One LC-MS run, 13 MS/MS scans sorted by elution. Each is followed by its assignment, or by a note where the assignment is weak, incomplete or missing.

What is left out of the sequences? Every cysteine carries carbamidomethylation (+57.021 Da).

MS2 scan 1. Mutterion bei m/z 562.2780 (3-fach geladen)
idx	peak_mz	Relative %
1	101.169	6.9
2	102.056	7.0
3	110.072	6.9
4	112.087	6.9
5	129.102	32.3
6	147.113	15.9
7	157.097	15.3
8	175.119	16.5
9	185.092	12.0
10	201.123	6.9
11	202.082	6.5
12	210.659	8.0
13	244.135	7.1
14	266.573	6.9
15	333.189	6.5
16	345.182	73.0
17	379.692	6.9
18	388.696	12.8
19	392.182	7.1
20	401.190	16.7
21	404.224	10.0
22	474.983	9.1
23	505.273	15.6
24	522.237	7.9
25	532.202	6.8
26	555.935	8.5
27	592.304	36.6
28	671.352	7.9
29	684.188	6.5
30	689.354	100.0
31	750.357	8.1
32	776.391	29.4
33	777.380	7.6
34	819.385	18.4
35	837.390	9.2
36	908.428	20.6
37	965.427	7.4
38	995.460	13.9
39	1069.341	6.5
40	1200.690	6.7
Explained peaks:
689.354 → y7
345.182 → y7++
592.304 → y6
776.391 → y8
908.428 → b10
819.385 → b9-H2O
175.119 → y1
505.273 → y5
157.097 → internal SP-CO
995.460 → b11
388.696 → y8++
185.092 → internal SP
404.224 → y4
837.390 → b9
555.935 → prec-H2O+++
750.357 → b8
671.352 → y7-H2O
244.135 → y5-H2O++
379.692 → y8-H2O++
112.087 → immonium R-NH3
333.189 → y3
Top hit: KSTASTSSSASPSTASAR isolated at M+1 - secure
Mods: none
Stretches of unproven order: K1-S8, S16-A17

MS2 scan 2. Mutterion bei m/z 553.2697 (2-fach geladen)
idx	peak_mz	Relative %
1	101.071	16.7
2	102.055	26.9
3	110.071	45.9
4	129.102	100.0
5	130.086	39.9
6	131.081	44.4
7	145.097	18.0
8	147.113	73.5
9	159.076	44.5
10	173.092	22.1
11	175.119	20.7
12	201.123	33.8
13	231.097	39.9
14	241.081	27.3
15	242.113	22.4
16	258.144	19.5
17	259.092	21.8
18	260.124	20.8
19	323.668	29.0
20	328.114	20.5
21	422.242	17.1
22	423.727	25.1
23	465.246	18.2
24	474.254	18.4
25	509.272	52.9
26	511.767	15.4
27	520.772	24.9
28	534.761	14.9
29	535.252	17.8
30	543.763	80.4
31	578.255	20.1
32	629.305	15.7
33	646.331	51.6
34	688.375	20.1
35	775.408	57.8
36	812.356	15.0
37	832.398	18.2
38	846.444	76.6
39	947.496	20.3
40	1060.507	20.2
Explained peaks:
129.102 → y1-H2O
543.763 → prec-H2O++
846.444 → y7
147.113 → y1
509.272 → y4
646.331 → y5
110.071 → immonium H
130.086 → y1-NH3
231.097 → a2
201.123 → internal SI
323.668 → y5++
241.081 → b2-H2O
102.055 → a1
423.727 → y7++
259.092 → b2
328.114 → b3-H2O
578.255 → b5-H2O
258.144 → y2-NH3
422.242 → y3
101.071 → immonium Q
629.305 → y5-NH3
812.356 → b7-H2O
Top hit: EESIHSFQK isolated at M+1 - secure
Mods: none
Protein's organism: Marchantia polymorpha
Stretches of unproven order: S3-I4, F7-Q8

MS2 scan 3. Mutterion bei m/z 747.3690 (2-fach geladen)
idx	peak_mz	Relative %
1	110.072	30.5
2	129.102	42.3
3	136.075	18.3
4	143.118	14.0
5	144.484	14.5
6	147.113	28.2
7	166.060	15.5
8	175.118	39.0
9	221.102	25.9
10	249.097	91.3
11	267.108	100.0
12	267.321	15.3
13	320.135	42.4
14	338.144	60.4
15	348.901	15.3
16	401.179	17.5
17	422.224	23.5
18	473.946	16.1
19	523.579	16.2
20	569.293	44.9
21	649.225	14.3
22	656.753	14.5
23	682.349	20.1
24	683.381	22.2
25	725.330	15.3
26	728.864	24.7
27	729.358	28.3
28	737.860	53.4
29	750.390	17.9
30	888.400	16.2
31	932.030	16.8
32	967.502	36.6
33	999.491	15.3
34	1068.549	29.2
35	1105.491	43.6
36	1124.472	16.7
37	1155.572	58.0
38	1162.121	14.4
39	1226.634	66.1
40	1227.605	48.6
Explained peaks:
267.108 → b2
249.097 → b2-H2O
1226.634 → y12
338.144 → b3
1155.572 → y11
737.860 → prec-H2O++
569.293 → y5
320.135 → b3-H2O
129.102 → y1-H2O
967.502 → y9
110.072 → immonium H
1068.549 → y10
147.113 → y1
422.224 → y4
682.349 → y13++
Top hit: EHASTGELVFSSTK isolated at M+1 - secure
Mods: none
Protein's organism: Marchantia polymorpha
Stretches of unproven order: G6-V9, S11-T13

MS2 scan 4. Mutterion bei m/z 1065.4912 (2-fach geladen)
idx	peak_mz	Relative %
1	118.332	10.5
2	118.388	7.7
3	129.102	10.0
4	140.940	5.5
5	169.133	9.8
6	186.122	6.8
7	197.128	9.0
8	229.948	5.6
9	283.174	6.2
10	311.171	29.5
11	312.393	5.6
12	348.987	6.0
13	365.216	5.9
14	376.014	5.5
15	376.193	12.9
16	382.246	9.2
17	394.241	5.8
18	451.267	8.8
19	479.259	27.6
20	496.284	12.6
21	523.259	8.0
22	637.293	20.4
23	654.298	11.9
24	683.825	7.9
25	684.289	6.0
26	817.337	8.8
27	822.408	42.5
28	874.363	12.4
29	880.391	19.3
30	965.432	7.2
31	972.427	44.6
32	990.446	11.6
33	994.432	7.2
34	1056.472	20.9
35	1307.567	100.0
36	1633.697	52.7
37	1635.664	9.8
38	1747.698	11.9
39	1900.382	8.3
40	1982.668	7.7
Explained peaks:
1307.567 → y12
1633.697 → y15
972.427 → y18++
822.408 → b8
311.171 → internal PVN
479.259 → b5-NH3
1056.472 → prec-NH3++
637.293 → internal PVNPND
880.391 → y8
376.193 → y4
496.284 → b5
874.363 → y16++
654.298 → y6
1747.698 → y16
169.133 → internal PV-CO
382.246 → b4
197.128 → internal PV
817.337 → y15++
523.259 → y5
994.432 → y9
186.122 → b2
283.174 → b3
365.216 → b4-NH3
Top hit: GKPVNPNDPSENPEMFGGSR isolated at M+1 - secure
Mods: none
Stretches of unproven order: G1-K2, P6-D8, P9-E11, P13-E14, G17-R20

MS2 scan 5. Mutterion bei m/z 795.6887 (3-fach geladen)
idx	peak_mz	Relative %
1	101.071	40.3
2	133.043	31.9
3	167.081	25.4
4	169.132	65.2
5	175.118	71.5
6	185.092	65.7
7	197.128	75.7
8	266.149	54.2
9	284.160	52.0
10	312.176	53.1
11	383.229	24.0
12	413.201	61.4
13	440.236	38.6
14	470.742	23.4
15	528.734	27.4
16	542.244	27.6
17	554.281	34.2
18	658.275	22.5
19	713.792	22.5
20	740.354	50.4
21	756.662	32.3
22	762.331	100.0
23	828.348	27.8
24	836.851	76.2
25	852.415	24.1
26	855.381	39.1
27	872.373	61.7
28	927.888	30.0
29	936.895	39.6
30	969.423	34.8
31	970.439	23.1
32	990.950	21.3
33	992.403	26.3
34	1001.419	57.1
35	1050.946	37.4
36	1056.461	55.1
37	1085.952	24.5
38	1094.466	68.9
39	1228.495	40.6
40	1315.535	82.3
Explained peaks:
762.331 → y21+++
1315.535 → y11
836.851 → y15++
197.128 → b2
175.118 → y1
1094.466 → y20++
185.092 → internal PS
169.132 → a2
872.373 → y16++
413.201 → internal PSVE
1001.419 → y18++
1056.461 → y8
266.149 → b3-H2O
312.176 → y2
284.160 → b3
740.354 → y5
1228.495 → y10
101.071 → immonium Q
936.895 → y17++
855.381 → y6
440.236 → y3
1050.946 → y19++
969.423 → y7
554.281 → y4
927.888 → y17-H2O++
828.348 → y15-NH3++
542.244 → internal PSVEE
528.734 → y8++
992.403 → y18-H2O++
167.081 → internal PS-H2O
1085.952 → y20-NH3++
852.415 → b9-H2O
383.229 → b4
658.275 → y11++
713.792 → y12-NH3++
Top hit: VPSVEEAGTAQSGDSNDWNQHR isolated at M+1 - secure
Mods: none
Protein's organism: Marchantia polymorpha
Stretches of unproven order: G8-Q11, G13-D14

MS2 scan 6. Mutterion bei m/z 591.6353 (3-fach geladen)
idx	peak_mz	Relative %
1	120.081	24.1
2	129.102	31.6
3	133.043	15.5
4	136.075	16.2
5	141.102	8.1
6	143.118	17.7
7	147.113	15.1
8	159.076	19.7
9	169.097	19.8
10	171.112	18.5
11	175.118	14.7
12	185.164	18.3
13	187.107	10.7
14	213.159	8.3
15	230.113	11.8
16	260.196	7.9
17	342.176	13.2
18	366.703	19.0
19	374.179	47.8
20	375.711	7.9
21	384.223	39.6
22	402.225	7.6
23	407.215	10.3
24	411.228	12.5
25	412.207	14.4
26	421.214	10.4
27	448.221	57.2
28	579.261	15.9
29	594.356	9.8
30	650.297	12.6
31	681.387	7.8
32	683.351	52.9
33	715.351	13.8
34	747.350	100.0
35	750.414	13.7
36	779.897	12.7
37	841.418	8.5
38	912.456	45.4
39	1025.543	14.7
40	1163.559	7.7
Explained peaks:
747.350 → y7
448.221 → y4
683.351 → y7-CH4SO
374.179 → y7++
912.456 → b9
384.223 → y4-CH4SO
129.102 → y1-H2O
169.097 → internal PA
159.076 → internal AS
171.112 → a2
579.261 → y5
133.043 → immonium C(cam)
147.113 → y1
1025.543 → b10
412.207 → b8-H2O++
650.297 → y6
421.214 → b8++
594.356 → b6
841.418 → b8
141.102 → internal PA-CO
681.387 → b7
Top hit: TPKPVASCALPAMPGM[Oxidation]K isolated at M+1 - favoured or TPKPVASCALPAMP[Oxidation]GMK isolated at M+1 - outside chance
Same sequence; the site is what is uncertain.
Protein's organism: Marchantia polymorpha

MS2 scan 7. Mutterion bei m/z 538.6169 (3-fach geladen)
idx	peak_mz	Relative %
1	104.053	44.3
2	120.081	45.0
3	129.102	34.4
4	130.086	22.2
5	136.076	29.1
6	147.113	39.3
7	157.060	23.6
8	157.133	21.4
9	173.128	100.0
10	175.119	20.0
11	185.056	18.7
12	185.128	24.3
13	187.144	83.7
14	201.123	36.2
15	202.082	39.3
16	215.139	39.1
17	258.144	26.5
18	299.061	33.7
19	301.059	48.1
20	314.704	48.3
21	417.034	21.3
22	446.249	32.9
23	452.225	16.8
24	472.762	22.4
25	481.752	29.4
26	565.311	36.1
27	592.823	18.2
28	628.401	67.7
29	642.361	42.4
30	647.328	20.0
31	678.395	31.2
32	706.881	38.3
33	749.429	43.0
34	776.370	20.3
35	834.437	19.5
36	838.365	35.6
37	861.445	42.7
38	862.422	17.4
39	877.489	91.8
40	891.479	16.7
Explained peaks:
187.144 → y3++
628.401 → y6
314.704 → y6++
104.053 → immonium M
642.361 → y12++
147.113 → y1
202.082 → b2
706.881 → y13++
838.365 → b8-NH3
129.102 → y1-H2O
130.086 → y1-NH3
185.056 → b2-NH3
592.823 → y11++
Top hit: SNEVRPN[Deamidated]GMPASLIK - uncertain

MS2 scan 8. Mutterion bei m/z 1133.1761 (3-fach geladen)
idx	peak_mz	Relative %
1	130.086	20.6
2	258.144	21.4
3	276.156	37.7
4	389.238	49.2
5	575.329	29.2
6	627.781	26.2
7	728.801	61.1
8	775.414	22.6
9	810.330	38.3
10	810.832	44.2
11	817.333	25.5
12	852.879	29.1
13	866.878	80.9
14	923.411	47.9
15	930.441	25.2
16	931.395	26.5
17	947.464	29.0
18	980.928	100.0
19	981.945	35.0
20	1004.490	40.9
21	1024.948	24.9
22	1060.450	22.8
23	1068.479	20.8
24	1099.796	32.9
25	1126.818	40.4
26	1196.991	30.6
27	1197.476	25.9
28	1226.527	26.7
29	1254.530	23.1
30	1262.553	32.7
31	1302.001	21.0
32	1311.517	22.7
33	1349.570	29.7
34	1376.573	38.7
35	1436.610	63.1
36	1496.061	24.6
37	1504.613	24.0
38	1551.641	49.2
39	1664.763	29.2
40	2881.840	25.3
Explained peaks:
980.928 → b20++
866.878 → b18++
1436.610 → y14
728.801 → b16++
389.238 → y3
1551.641 → y15
923.411 → b19++
810.832 → b17++ iso1
1004.490 → y10
1126.818 → prec-H2O+++
810.330 → b17++
276.156 → y2
1262.553 → y12
1196.991 → b24++
1349.570 → y13
575.329 → y5
1664.763 → y16
947.464 → y9
1226.527 → y23++
627.781 → b14++
817.333 → b10
930.441 → y9-NH3
1504.613 → b31++
1254.530 → b14
1060.450 → b12
1311.517 → b27++
775.414 → y7
258.144 → y2-H2O
130.086 → y1-NH3
Top hit: VGGGSSSNGNKN[Deamidated]GHSDYLLDSSEEGGDEASVIEK isolated at M+1 - probable
Mods: deamidation on N12
Protein's organism: Marchantia polymorpha
Stretches of unproven order: V1-N10, G13-H14, S15-D16, G26-D27, E28-A29, S30-V31, E33-K34

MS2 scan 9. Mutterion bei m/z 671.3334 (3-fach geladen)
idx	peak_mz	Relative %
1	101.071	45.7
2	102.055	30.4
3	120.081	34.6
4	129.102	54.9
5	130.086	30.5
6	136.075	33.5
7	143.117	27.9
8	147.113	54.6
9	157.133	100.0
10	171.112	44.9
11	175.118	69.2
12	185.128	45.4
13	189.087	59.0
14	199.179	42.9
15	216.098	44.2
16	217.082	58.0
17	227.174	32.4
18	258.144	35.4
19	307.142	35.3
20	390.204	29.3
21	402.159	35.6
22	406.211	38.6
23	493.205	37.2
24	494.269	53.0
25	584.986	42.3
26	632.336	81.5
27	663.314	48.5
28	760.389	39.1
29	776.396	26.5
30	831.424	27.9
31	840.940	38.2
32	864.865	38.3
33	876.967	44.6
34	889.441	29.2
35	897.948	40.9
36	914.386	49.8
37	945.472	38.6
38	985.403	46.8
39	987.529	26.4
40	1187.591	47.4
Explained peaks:
632.336 → y5
175.118 → y1
189.087 → a2
217.082 → b2
1187.591 → y10
101.071 → immonium Q
897.948 → y16++
760.389 → y6
945.472 → y8
840.940 → y15++
402.159 → b4
102.055 → immonium E
390.204 → y3
889.441 → y16-NH3++
831.424 → y7
Top hit: SENAALTHELNAQLESQR isolated at M+1 - secure
Mods: none
Stretches of unproven order: S1-E2, A5-H8, E9-L10, L14-E15, S16-Q17

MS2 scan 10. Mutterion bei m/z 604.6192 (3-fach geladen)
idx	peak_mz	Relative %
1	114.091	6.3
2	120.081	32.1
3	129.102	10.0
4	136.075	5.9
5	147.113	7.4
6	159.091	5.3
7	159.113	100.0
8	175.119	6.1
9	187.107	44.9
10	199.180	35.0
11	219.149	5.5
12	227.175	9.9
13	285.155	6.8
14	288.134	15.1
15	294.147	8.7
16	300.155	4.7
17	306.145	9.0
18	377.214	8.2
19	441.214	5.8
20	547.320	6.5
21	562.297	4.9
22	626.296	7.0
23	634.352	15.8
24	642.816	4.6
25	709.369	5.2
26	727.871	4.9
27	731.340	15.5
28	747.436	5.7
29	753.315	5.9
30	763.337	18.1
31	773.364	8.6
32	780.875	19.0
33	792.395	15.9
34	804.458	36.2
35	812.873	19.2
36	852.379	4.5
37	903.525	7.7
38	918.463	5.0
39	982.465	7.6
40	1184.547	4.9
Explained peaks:
159.113 → a2
187.107 → b2
120.081 → immonium F
812.873 → y15++
780.875 → y15-CH4SO++
763.337 → y14++
731.340 → y14-CH4SO++
129.102 → y1-H2O
294.147 → y2
773.364 → y6
377.214 → y3-CH4SO
147.113 → y1
626.296 → y5
441.214 → y3
709.369 → y6-CH4SO
562.297 → y5-CH4SO
852.379 → b9
Top hit: SVVGAADHDSVFGQFM[Oxidation]K isolated at M+1 - secure
Mods: oxidation on M16
Stretches of unproven order: S1-V2, G4-D9, S10-V11, G13-Q14

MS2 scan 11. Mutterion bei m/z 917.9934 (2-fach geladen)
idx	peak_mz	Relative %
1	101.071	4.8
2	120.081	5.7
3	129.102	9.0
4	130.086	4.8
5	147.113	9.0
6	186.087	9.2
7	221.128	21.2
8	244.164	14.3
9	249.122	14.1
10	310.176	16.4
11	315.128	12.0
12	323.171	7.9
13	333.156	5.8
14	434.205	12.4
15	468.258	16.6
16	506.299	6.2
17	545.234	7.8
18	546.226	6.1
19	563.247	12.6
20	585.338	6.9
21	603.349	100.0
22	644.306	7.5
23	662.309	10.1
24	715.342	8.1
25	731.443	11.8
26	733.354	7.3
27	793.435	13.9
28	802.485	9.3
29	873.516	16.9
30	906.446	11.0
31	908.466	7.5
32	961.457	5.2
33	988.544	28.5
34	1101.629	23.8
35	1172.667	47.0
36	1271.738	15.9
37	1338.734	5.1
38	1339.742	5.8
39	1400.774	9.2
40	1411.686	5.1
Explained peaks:
603.349 → y5
1172.667 → y11
988.544 → y9
1101.629 → y10
221.128 → a2
873.516 → y8
310.176 → y2
1271.738 → y12
249.122 → b2
793.435 → y15++
563.247 → b5
434.205 → b4
315.128 → internal GQE
731.443 → y6
662.309 → b6
802.485 → y7
1400.774 → y13
186.087 → internal GQ
147.113 → y1
129.102 → y1-H2O
715.342 → b7-H2O
545.234 → b5-H2O
644.306 → b6-H2O
733.354 → b7
506.299 → y4
546.226 → b5-NH3
333.156 → internal FGQ
120.081 → immonium F
961.457 → b9
130.086 → y1-NH3
101.071 → immonium Q
Top hit: TFGQEVALDAAKPPVYK isolated at M+1 - secure
Mods: none
Protein's organism: Marchantia polymorpha
Stretches of unproven order: T1-F2, G3-Q4, P14-V15

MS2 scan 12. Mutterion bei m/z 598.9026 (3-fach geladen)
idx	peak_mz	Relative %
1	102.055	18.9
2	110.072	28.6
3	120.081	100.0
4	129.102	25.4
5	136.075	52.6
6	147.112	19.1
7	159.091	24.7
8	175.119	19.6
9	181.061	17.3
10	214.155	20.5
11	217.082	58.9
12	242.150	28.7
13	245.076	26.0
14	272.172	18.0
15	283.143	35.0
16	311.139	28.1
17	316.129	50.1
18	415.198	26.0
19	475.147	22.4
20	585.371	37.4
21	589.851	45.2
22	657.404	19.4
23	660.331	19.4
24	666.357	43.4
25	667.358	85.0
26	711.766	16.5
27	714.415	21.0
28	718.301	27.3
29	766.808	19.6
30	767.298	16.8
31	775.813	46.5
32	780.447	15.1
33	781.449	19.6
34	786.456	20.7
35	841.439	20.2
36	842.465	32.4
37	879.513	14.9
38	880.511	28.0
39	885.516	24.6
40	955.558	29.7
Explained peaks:
120.081 → immonium F
217.082 → a2
136.075 → immonium Y
775.813 → y13++
110.072 → immonium H
718.301 → y12++
415.198 → y7-NH3++
245.076 → b2
129.102 → y1-H2O
766.808 → y13-H2O++
147.112 → y1
102.055 → immonium E
767.298 → y13-NH3++
Top hit: DEDAFFADYAEAHQK with a calcium ion in place of two protons (+37.947 Da); the site is not settled - outside chance

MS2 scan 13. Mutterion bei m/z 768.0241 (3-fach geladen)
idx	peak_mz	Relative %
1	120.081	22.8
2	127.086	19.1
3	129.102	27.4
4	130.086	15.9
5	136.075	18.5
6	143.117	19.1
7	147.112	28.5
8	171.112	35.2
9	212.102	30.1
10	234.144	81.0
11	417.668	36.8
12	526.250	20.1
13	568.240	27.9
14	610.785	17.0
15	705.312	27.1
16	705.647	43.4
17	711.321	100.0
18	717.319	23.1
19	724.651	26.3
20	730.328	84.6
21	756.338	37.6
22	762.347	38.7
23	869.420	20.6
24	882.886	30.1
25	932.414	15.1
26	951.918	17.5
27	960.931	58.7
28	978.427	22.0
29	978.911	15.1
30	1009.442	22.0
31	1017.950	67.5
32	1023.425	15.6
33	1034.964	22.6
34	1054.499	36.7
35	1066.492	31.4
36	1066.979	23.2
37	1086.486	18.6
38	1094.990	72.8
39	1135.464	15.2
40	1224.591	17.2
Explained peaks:
711.321 → y19+++
730.328 → y20+++
234.144 → y2
1094.990 → y20++
1017.950 → y18++
960.931 → y17++
762.347 → prec-NH3+++
756.338 → y6
1054.499 → y9
171.112 → b2
1066.492 → y19++
212.102 → internal PN
882.886 → y15++
147.112 → y1
129.102 → y1-H2O
1009.442 → y18-NH3++
869.420 → y7
526.250 → y4
143.117 → a2
1086.486 → y20-NH3++
136.075 → immonium Y
951.918 → y17-H2O++
1224.591 → y11
130.086 → y1-NH3
1135.464 → b11
932.414 → y16++
Top hit: LGPNGVEEIMGLGQITEYESK, carrying a calcium ion in place of two protons (+37.947 Da) at an undetermined site - probable
Protein's organism: Marchantia polymorpha

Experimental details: Taxonomy: Marchantia polymorpha. The sample: run type: fraction series; material: thallus with rhizoids; pooled conditions: Tak-1, Tak-2, Mpfer-1, Mpmri-1; extract: strong cation exchange fractionation; fraction: SCX fraction 7. Enzyme: trypsin. Instrument: Q Exactive Plus; fragmentation: HCD.